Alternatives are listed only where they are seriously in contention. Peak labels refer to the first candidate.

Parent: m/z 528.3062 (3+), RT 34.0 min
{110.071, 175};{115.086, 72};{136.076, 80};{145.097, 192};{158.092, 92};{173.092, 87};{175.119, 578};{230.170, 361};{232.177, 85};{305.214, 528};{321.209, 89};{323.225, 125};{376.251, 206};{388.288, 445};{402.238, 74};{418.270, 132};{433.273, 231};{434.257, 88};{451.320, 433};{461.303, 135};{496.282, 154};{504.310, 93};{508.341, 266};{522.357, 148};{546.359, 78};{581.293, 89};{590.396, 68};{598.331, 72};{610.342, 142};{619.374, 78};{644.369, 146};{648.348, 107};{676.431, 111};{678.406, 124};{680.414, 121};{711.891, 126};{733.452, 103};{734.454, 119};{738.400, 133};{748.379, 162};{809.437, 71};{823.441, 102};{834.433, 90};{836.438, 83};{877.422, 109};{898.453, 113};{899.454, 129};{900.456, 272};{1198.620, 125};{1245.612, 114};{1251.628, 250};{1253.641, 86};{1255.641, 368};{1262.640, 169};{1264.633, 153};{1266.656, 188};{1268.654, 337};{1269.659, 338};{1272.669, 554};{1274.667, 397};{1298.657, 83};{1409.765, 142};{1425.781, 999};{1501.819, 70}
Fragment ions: 175.119 is y1, 418.270 is y4 2+, 376.251 is b1, 504.310 is b2, 748.379 is b4, 877.422 is b5, 158.092 is y1-NH3, 590.396 is y2-NH3, 305.214 is tag ion
Candidate sequences:
- (tmtpro)-AQEDEVK(tmtpro)R (0.90)
Theoretical neutral mass: 1581.8972 Da | Error: -0.2 ppm | Explained intensity: 16% | Bond coverage: 5 of 7 | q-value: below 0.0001 | From protein: Sec1 family domain-containing protein 1 (Scfd1, Q8BRF7) | Taxon: Mus musculus | Residues whose order the peaks leave open: E3-D4, V6-K7

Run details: The sample originates from Mus musculus. Sample details: material: chondrocytes; extract: total protein (unenriched); fraction: 06. Enzymatic digestion was performed using trypsin. The spectra were recorded on Orbitrap Fusion Lumos.